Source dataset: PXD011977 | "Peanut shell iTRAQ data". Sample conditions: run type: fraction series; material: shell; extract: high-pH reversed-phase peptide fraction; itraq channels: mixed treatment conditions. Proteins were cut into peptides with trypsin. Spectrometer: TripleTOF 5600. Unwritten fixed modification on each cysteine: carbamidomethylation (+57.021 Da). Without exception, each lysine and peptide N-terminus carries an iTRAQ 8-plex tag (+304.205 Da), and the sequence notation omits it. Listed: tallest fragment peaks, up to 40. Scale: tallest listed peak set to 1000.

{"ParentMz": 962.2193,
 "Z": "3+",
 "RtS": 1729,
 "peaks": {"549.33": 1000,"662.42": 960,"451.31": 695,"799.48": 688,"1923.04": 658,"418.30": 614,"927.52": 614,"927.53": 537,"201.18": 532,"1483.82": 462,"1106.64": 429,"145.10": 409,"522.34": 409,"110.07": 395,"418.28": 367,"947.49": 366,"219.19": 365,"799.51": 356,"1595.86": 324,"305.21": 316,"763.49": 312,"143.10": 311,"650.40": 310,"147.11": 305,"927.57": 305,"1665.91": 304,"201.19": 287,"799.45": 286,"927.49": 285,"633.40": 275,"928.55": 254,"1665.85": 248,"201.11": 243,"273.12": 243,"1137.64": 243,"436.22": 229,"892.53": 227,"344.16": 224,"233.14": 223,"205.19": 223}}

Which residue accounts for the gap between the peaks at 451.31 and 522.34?
Gap 71.03: alanine (A), residue mass 71.04.

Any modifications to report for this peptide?
No modifications to list.

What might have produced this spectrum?
IMIHQPLGGASGQAIDVEIQAK
Conf.: very high, 99%

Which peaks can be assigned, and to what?
110.07 → imm(H)
273.12 → int. SGQ
418.30 → b1
451.31 → y1
522.34 → y2
549.33 → b2
650.40 → y3
662.42 → b3
763.49 → y4
799.48 → b4
892.53 → y5
927.53 → b5
947.49 → b16^2+
1106.64 → y7
1665.91 → b14

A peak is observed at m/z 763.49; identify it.
The peak at m/z 763.49 is y4: the last 4 residues (IQAK), charge 1+.